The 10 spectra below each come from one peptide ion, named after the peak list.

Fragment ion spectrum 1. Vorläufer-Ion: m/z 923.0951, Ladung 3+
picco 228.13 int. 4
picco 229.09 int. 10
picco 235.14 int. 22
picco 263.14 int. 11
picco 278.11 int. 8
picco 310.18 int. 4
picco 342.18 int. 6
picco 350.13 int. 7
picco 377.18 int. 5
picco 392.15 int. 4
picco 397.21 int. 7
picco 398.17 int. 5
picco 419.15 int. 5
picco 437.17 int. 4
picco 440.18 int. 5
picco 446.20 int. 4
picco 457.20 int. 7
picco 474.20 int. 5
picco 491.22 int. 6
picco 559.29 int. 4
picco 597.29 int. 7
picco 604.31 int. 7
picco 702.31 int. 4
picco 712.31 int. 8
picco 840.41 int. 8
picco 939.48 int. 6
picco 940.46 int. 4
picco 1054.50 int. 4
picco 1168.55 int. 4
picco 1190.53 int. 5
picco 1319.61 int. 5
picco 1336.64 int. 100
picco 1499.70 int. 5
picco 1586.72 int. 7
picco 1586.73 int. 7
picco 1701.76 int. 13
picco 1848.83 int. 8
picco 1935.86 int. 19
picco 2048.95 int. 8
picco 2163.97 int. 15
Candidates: {"VYNNLDISFDSYPANDVKDAESYK": 0.99}
Peak assignments: [(310.18, "y2+"), (397.21, "y3+"), (597.29, "y5+"), (712.31, "y6+"), (840.41, "y7+"), (939.48, "y8+"), (1054.50, "y9+"), (1168.55, "y10+"), (1336.64, "y12+"), (1499.70, "y13+"), (1586.73, "y14+"), (1701.76, "y15+"), (1848.83, "y16+"), (1935.86, "y17+"), (2048.95, "y18+"), (2163.97, "y19+"), (263.14, "b2+"), (377.18, "b3+"), (491.22, "b4+"), (604.31, "b5+"), (1319.61, "y12-NH3+"), (474.20, "b4-NH3+"), (702.31, "b6-NH3+"), (235.14, "a2+"), (228.13, "internal NL"), (229.09, "internal NN"), (278.11, "internal YN"), (342.18, "internal NNL"), (350.13, "internal SFD"), (392.15, "internal YNN"), (398.17, "internal PAND"), (437.17, "internal SFDS"), (446.20, "internal YPAN"), (457.20, "internal NNLD")]

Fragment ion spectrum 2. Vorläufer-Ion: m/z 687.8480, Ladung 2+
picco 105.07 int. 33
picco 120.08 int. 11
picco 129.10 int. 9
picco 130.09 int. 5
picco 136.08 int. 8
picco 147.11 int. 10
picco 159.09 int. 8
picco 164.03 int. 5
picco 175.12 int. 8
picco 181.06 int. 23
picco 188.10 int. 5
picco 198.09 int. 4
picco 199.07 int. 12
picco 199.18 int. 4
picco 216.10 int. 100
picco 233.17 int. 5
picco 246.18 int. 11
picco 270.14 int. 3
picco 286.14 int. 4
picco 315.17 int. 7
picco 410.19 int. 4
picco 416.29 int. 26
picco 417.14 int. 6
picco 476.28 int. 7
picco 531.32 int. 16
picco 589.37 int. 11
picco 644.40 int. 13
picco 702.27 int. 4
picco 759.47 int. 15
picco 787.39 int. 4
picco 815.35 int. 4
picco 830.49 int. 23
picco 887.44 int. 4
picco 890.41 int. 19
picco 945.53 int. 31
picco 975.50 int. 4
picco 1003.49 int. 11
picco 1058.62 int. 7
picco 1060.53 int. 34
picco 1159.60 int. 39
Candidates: {"SQVDDWIDGIVK": 0.99}
Peak assignments: [(147.11, "y1+"), (246.18, "y2+"), (416.29, "y4+"), (531.32, "y5+"), (644.40, "y6+"), (1060.53, "y9+"), (1159.60, "y10+"), (216.10, "b2+"), (315.17, "b3+"), (129.10, "y1-H2O+"), (130.09, "y1-NH3+"), (198.09, "b2-H2O+"), (199.07, "b2-NH3+"), (188.10, "a2+"), (286.14, "internal IDG"), (417.14, "internal DDW"), (159.09, "imm(W)")]

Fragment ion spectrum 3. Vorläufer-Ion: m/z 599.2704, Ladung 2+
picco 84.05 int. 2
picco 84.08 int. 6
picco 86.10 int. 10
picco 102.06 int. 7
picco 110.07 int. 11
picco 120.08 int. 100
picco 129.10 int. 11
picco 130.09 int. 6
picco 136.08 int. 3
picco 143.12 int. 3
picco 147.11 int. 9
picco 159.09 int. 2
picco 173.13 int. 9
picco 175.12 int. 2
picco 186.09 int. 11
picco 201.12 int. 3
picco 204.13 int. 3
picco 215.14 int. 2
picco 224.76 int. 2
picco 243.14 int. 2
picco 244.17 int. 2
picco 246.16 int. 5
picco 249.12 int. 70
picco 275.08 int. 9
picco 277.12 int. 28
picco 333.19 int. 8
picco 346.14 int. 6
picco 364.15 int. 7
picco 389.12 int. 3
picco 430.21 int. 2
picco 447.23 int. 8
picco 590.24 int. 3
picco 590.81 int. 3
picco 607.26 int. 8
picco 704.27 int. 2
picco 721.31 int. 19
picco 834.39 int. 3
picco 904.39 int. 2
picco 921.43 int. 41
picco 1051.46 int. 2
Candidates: {"FESLNC(+57.02)NWK": 0.99}
Peak assignments: [(147.11, "y1+"), (333.19, "y2+"), (447.23, "y3+"), (607.26, "y4+"), (721.31, "y5+"), (834.39, "y6+"), (921.43, "y7+"), (277.12, "b2+"), (364.15, "b3+"), (129.10, "y1-H2O+"), (130.09, "y1-NH3+"), (430.21, "y3-NH3+"), (590.24, "y4-NH3+"), (704.27, "y5-NH3+"), (904.39, "y7-NH3+"), (346.14, "b3-H2O+"), (249.12, "a2+"), (173.13, "internal SL-CO"), (201.12, "internal SL"), (275.08, "internal NC(+57.02)"), (389.12, "internal NC(+57.02)N"), (84.05, "imm(E-H2O)"), (84.08, "imm(K-NH3)"), (86.10, "imm(L/I)"), (102.06, "imm(E)"), (120.08, "imm(F)"), (159.09, "imm(W)")]

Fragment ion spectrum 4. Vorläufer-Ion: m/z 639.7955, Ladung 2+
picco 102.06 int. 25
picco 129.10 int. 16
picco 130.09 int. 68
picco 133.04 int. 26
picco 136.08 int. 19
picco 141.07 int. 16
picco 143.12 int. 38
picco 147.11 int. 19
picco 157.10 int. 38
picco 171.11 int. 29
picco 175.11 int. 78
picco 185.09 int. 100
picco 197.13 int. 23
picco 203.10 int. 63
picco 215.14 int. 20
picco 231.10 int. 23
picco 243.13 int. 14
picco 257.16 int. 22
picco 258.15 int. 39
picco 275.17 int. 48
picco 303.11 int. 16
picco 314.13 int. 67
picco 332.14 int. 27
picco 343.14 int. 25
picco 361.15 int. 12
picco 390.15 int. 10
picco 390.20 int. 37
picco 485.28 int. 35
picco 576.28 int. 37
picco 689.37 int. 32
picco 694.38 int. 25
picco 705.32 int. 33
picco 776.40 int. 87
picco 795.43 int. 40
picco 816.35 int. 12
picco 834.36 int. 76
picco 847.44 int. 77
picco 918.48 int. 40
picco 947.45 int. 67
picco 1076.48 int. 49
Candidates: {"TTEIEEWDQK": 0.99}
Peak assignments: [(147.11, "y1+"), (275.17, "y2+"), (390.20, "y3+"), (576.28, "y4+"), (705.32, "y5+"), (834.36, "y6+"), (947.45, "y7+"), (1076.48, "y8+"), (203.10, "b2+"), (332.14, "b3+"), (129.10, "y1-H2O+"), (130.09, "y1-NH3+"), (257.16, "y2-H2O+"), (258.15, "y2-NH3+"), (816.35, "y6-H2O+"), (185.09, "b2-H2O+"), (314.13, "b3-H2O+"), (175.11, "a2+"), (215.14, "internal EI-CO"), (231.10, "internal TE"), (243.13, "internal EI"), (102.06, "imm(E)")]

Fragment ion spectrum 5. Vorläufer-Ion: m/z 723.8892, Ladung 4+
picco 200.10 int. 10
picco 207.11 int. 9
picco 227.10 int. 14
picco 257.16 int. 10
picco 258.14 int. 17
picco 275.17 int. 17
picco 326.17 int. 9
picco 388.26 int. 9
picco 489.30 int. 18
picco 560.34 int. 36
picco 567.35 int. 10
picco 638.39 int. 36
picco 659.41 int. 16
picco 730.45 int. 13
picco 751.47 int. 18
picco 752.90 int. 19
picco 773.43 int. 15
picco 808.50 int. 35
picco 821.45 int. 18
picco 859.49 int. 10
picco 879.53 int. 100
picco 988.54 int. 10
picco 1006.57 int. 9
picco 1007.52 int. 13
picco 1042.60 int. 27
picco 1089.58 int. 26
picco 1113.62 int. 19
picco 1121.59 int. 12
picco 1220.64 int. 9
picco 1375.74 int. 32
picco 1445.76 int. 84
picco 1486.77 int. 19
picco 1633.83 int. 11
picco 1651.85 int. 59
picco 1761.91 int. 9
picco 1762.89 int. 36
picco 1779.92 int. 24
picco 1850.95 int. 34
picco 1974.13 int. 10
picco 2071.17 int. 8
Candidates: {"KPELVALGAYAQFETGKTEEAVATIQK": 0.99}
Peak assignments: [(275.17, "y2+"), (388.26, "y3+"), (489.30, "y4+"), (560.34, "y5+"), (659.41, "y6+"), (730.45, "y7+"), (859.49, "y8+"), (988.54, "y9+"), (1089.58, "y10+"), (1375.74, "y13+"), (752.90, "y14++"), (1651.85, "y15+"), (1779.92, "y16+"), (1850.95, "y17+"), (1007.52, "y18++"), (567.35, "b5+"), (638.39, "b6+"), (751.47, "b7+"), (808.50, "b8+"), (879.53, "b9+"), (1042.60, "b10+"), (1113.62, "b11+"), (257.16, "y2-H2O+"), (258.14, "y2-NH3+"), (1486.77, "y14-H2O+"), (1633.83, "y15-H2O+"), (1761.91, "y16-H2O+"), (1762.89, "y16-NH3+"), (200.10, "internal AQ"), (227.10, "internal PE")]

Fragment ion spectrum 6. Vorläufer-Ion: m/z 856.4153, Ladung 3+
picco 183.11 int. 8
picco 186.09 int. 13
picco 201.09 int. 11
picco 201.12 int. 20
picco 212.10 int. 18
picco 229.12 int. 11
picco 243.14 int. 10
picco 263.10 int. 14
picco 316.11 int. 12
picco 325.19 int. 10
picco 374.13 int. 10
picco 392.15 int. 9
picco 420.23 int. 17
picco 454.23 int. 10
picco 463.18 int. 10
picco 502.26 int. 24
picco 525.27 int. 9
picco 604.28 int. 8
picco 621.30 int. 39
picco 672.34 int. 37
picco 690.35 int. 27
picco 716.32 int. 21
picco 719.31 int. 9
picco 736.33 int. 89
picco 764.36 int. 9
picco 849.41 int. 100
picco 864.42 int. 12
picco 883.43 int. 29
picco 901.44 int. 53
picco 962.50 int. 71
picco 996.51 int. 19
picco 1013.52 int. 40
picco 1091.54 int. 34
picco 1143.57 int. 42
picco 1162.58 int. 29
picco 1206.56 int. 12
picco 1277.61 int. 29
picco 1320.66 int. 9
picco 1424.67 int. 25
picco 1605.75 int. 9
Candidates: {"EVAKDFPNIEFDAELLDNSC(+57.02)LK": 0.99}
Peak assignments: [(420.23, "y3+"), (621.30, "y5+"), (736.33, "y6+"), (849.41, "y7+"), (962.50, "y8+"), (1091.54, "y9+"), (1162.58, "y10+"), (1277.61, "y11+"), (1424.67, "y12+"), (229.12, "b2+"), (690.35, "b6+"), (901.44, "b8+"), (1143.57, "b10+"), (1605.75, "b14+"), (604.28, "y5-NH3+"), (719.31, "y6-NH3+"), (525.27, "b5-H2O+"), (672.34, "b6-H2O+"), (883.43, "b8-H2O+"), (996.51, "b9-H2O+"), (201.12, "a2+"), (201.09, "internal AE"), (212.10, "internal PN"), (243.14, "internal IE"), (263.10, "internal DF"), (316.11, "internal DAE"), (325.19, "internal PNI"), (374.13, "internal EFD-H2O"), (392.15, "internal EFD"), (454.23, "internal PNIE"), (716.32, "internal PNIEFD")]

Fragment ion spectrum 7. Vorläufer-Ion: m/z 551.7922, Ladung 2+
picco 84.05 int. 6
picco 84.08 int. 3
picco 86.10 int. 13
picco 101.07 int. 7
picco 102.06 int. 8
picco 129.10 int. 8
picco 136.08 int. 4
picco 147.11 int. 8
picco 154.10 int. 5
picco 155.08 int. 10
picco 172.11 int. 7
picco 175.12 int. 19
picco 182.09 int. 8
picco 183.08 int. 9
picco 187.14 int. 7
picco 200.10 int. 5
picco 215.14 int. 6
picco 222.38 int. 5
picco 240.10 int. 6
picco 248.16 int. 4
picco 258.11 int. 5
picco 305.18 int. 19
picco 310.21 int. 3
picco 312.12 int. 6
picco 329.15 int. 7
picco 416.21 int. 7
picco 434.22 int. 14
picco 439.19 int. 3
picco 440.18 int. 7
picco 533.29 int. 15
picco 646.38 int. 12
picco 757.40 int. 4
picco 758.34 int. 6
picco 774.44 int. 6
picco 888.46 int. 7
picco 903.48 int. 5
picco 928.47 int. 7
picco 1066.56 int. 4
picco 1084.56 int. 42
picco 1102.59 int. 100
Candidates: {"QAEQIVEGTK": 0.99}
Peak assignments: [(147.11, "y1+"), (248.16, "y2+"), (305.18, "y3+"), (434.22, "y4+"), (533.29, "y5+"), (646.38, "y6+"), (774.44, "y7+"), (903.48, "y8+"), (200.10, "b2+"), (329.15, "b3+"), (129.10, "y1-H2O+"), (416.21, "y4-H2O+"), (182.09, "b2-H2O+"), (183.08, "b2-NH3+"), (312.12, "b3-NH3+"), (439.19, "b4-H2O+"), (440.18, "b4-NH3+"), (101.07, "a1+"), (172.11, "a2+"), (84.05, "imm(E-H2O)"), (84.08, "imm(K-NH3)"), (86.10, "imm(L/I)"), (102.06, "imm(E)")]

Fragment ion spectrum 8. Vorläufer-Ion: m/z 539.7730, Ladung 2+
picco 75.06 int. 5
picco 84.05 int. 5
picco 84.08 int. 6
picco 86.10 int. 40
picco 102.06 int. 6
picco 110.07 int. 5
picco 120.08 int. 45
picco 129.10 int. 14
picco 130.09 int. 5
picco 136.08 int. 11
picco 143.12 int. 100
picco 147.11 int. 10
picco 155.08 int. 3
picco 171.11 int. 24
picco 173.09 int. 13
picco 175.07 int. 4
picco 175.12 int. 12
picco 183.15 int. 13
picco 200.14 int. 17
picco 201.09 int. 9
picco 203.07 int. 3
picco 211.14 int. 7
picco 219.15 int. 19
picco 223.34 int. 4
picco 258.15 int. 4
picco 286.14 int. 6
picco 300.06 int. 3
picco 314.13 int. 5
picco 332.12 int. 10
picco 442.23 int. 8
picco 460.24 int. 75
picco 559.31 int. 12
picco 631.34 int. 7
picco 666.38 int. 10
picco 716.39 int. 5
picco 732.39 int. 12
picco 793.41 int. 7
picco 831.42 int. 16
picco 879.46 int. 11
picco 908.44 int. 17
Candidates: {"GIDSFVPSEK": 0.99}
Peak assignments: [(147.11, "y1+"), (460.24, "y4+"), (559.31, "y5+"), (793.41, "y7+"), (908.44, "y8+"), (171.11, "b2+"), (286.14, "b3+"), (129.10, "y1-H2O+"), (130.09, "y1-NH3+"), (442.23, "y4-H2O+"), (143.12, "a2+"), (258.15, "a3+"), (175.07, "internal DS-CO"), (203.07, "internal DS"), (314.13, "internal PSE"), (84.05, "imm(E-H2O)"), (84.08, "imm(K-NH3)"), (86.10, "imm(L/I)"), (102.06, "imm(E)"), (120.08, "imm(F)")]

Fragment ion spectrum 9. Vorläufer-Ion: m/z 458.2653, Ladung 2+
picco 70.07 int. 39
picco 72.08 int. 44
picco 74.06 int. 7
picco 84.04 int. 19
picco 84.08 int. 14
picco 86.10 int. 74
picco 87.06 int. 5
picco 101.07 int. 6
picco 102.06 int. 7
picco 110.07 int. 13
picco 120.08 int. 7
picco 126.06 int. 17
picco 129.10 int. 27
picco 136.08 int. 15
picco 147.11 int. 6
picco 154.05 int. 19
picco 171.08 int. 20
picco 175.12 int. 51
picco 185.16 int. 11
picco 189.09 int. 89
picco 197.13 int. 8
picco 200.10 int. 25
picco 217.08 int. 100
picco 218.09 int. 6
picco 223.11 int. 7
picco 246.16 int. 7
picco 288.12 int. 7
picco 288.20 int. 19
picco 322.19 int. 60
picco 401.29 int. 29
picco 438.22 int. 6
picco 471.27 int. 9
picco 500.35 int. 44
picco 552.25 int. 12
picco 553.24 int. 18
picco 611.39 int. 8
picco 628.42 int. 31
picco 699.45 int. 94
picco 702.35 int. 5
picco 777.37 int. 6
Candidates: {"SEAQVLLR": 0.99}
Peak assignments: [(175.12, "y1+"), (288.20, "y2+"), (401.29, "y3+"), (500.35, "y4+"), (628.42, "y5+"), (699.45, "y6+"), (217.08, "b2+"), (288.12, "b3+"), (611.39, "y5-NH3+"), (189.09, "a2+"), (200.10, "internal AQ"), (72.08, "imm(V)"), (84.04, "imm(E-H2O)"), (86.10, "imm(L/I)"), (101.07, "imm(Q)"), (102.06, "imm(E)"), (218.09, "b2+ isotope")]

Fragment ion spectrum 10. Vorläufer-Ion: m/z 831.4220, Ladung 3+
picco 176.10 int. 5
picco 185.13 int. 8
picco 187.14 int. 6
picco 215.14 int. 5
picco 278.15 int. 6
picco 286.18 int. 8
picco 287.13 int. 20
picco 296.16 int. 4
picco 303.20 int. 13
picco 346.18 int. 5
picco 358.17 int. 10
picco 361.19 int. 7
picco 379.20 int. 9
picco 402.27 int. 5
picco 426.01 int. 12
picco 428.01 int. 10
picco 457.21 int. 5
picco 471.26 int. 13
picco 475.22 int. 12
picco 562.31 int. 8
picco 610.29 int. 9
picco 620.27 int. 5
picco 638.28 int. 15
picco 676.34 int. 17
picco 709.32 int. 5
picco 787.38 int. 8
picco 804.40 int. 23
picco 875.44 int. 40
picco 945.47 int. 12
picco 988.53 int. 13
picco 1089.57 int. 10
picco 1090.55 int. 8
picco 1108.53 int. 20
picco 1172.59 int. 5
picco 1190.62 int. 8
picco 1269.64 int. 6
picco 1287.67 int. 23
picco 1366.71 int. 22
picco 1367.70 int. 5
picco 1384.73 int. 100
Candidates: {"AITGQPFTEYPPTTLAQNC(+57.02)VGVK": 0.99}
Peak assignments: [(303.20, "y3+"), (402.27, "y4+"), (562.31, "y5+"), (676.34, "y6+"), (804.40, "y7+"), (875.44, "y8+"), (988.53, "y9+"), (1089.57, "y10+"), (1190.62, "y11+"), (1287.67, "y12+"), (1384.73, "y13+"), (185.13, "b2+"), (286.18, "b3+"), (471.26, "b5+"), (945.47, "b9+"), (1108.53, "b10+"), (787.38, "y7-NH3+"), (1366.71, "y13-H2O+"), (1367.70, "y13-NH3+"), (187.14, "internal IT-CO"), (215.14, "internal IT"), (278.15, "internal PPT-H2O"), (287.13, "internal TGQ"), (296.16, "internal PPT"), (346.18, "internal PFT"), (475.22, "internal PFTE"), (638.28, "internal PFTEY")]

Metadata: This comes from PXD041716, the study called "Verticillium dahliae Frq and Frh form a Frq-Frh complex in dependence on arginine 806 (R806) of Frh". Organism: Verticillium dahliae JR2. The study tests whether the clock proteins Frq and Frh of the plant pathogenic fungus Verticillium dahliae form a complex, and whether this depends on arginine 806 of Frh. GFP pull-downs from strains expressing Frh-GFP or Frh(R806H)-GFP were compared with a wild-type control carrying free GFP, in three biological replicates. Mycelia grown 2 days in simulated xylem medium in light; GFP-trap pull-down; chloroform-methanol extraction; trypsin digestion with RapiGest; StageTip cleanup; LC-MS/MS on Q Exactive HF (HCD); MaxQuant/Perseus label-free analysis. Digested with trypsin. Data were collected on Q Exactive HF. Where isotope peaks gave a fragment's charge, it was converted to its singly charged m/z.